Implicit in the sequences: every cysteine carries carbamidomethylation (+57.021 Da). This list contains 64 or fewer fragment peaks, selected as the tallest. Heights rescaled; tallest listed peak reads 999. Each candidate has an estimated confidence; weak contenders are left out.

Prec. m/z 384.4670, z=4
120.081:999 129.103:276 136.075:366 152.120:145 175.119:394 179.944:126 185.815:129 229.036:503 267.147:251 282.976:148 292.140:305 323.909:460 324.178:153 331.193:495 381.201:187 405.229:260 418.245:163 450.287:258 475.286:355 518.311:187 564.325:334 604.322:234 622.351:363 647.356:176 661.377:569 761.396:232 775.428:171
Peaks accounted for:
120.081  F immonium
661.377  y5
331.193  y5^2+
175.119  y1
564.325  y4
292.140  int(PGH)
405.229  b4
450.287  y3
518.311  b5
647.356  int(PGHLLE)
775.428  y6
ID: LPGHLLENPNFKR
How sure: secure, 99%
Mods: none | Formula: C70H111N21O18 | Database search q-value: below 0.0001 | Protein: Metabotropic glutamate receptor 1 (GRM1, Q13255) | Taxon: Homo sapiens | Order not shown by the fragments: L1-H4, L6-E7, F11-K12

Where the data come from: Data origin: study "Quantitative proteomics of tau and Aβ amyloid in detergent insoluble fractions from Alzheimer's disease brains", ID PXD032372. In terms of species, the sample is from Homo sapiens. Sample conditions: material: frontal cortex; clinical group: Alzheimer's disease. The digest was prepared with trypsin. Data were collected with HCD fragmentation on Orbitrap Eclipse.